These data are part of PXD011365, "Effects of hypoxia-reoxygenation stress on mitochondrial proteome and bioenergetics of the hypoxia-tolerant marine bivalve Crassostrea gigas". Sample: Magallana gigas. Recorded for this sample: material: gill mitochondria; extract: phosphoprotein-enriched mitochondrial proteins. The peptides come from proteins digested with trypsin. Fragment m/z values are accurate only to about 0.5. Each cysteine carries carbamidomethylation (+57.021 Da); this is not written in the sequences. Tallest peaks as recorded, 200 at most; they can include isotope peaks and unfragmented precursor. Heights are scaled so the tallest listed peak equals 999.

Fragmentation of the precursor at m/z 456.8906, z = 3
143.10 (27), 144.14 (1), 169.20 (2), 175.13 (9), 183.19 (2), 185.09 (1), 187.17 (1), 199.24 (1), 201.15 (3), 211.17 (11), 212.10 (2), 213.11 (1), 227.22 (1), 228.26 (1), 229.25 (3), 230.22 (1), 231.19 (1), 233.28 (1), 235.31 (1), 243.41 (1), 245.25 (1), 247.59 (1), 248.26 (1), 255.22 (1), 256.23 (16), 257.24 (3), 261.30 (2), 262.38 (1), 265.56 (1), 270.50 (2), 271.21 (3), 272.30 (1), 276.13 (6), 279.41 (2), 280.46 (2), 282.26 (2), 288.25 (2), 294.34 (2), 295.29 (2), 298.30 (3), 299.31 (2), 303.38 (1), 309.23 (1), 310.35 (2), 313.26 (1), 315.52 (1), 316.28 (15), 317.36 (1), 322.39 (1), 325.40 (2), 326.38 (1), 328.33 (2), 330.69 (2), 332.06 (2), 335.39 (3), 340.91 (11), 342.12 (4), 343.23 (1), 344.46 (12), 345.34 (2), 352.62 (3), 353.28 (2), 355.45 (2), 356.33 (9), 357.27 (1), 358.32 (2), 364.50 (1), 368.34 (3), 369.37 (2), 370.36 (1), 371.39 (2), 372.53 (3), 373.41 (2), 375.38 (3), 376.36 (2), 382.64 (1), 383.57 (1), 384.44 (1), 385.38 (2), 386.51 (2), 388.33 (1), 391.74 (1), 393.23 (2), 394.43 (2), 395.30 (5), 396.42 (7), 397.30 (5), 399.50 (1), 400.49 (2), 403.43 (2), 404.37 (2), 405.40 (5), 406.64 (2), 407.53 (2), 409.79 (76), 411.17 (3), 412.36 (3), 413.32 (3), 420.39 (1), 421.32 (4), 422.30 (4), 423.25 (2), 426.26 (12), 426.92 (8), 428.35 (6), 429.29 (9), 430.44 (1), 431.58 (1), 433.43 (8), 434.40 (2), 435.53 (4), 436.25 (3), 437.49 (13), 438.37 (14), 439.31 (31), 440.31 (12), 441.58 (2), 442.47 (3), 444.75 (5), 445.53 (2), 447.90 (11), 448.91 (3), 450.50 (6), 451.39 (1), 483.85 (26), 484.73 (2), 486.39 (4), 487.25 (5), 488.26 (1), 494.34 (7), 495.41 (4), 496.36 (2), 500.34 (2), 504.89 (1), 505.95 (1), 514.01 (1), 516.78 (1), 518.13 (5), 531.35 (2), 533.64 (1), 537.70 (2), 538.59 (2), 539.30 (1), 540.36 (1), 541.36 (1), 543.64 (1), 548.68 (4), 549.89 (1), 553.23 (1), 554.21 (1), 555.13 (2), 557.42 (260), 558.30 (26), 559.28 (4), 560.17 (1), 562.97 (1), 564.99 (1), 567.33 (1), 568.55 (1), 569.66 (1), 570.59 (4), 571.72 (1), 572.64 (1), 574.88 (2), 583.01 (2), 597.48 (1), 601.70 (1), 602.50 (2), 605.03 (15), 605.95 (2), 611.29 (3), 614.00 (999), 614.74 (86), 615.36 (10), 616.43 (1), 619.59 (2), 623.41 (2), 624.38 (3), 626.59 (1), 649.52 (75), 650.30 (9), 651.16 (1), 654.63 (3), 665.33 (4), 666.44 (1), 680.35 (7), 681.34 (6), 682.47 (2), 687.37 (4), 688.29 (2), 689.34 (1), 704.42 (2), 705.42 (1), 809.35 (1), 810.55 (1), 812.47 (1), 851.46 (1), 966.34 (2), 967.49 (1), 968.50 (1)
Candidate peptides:
1. AALFDFFADHSK [0.99]
PTMs: none; Chemical formula: C65H89N15O18; Monoisotopic mass: 1367.6510 Da; Precursor error: -0.8 ppm; Explained intensity: 67%; Bond coverage: 3 of 11; Measured neutral mass: 1367.650 Da; Order not shown by the fragments: L3-F4, D5-K12
Matched peaks:
143.10,b2
409.79,y10^3+
483.85,y8^2+
557.42,y5 or y9^2+
614.00,y10^2+
649.52,y11^2+